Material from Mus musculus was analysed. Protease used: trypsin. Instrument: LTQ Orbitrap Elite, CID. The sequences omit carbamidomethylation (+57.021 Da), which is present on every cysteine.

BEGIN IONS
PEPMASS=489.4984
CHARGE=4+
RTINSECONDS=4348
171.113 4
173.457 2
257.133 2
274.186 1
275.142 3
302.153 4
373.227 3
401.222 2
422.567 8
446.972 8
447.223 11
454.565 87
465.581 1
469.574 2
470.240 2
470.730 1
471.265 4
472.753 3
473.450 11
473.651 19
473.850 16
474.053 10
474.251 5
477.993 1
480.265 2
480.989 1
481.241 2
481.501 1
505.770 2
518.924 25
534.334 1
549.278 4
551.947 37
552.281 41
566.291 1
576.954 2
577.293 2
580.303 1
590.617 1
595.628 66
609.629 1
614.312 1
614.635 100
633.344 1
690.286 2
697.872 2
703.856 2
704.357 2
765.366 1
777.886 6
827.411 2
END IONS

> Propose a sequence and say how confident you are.
LGMVCEVRPQVHPNYR
Certainty: 99%
Alternative assignments: n/a

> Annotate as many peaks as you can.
[(171.113, "b2"), (275.142, "y4++"), (302.153, "b3"), (373.227, "a4"), (401.222, "b4"), (422.567, "y10+++"), (446.972, "y14++++"), (447.223, "y14++++ M+1"), (465.581, "y11+++"), (469.574, "b12+++"), (518.924, "y12+++"), (549.278, "y4"), (551.947, "y13+++"), (552.281, "y13+++ M+1"), (595.628, "y14+++"), (614.635, "y15+++"), (633.344, "y10++"), (697.872, "y11++"), (703.856, "b12++"), (704.357, "b12++ M+1"), (777.886, "y12++"), (827.411, "y13++")]